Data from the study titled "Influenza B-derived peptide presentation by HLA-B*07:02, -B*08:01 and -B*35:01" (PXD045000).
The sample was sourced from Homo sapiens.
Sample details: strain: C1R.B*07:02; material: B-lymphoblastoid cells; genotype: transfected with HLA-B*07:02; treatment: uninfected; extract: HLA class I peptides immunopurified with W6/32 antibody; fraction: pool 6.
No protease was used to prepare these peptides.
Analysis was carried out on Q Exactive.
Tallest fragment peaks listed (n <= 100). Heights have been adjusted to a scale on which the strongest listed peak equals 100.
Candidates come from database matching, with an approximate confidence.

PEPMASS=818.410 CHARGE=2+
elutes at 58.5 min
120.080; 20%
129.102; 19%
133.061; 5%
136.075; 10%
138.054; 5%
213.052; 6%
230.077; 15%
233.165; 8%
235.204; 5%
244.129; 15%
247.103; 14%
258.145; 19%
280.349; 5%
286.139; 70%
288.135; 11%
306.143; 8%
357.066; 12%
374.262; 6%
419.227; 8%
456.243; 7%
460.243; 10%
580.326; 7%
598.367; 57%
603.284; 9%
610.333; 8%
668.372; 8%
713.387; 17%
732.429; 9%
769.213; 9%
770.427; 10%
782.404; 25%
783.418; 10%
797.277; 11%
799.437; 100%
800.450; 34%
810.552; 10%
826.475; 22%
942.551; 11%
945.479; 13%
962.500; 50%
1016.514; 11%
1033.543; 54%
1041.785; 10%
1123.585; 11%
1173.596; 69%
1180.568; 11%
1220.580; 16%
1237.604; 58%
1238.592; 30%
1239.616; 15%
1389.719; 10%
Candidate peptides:
#1 DGILGM[Oxidation]AYPRISVNN, probability 0.99
Modified residues: oxidation on M6
Chemical formula: C70H114N20O23S
Calculated mass: 1634.8086 Da
Explained intensity: 57%
Cleavages seen: 8 of 14
Protein match: Cathepsin D (CTSD, P07339)
Location: 196-210
Organism: Homo sapiens
Precursor neutral mass: 1634.805 Da
Annotation: y1 = 133.061; Y immonium = 136.075; y2-NH3 = 230.077; y2 = 247.103; a3 = 258.145; b3 = 286.139; b5 = 456.243; b6 = 603.284; y7-NH3 = 782.404; y7 = 799.437; y8-NH3 = 945.479; y8 = 962.500; y9-NH3 = 1016.514; y9 = 1033.543; y11-CH4SO = 1173.596; y10 = 1180.568; y11-NH3 = 1220.580; y11 = 1237.604; b13 = 1389.719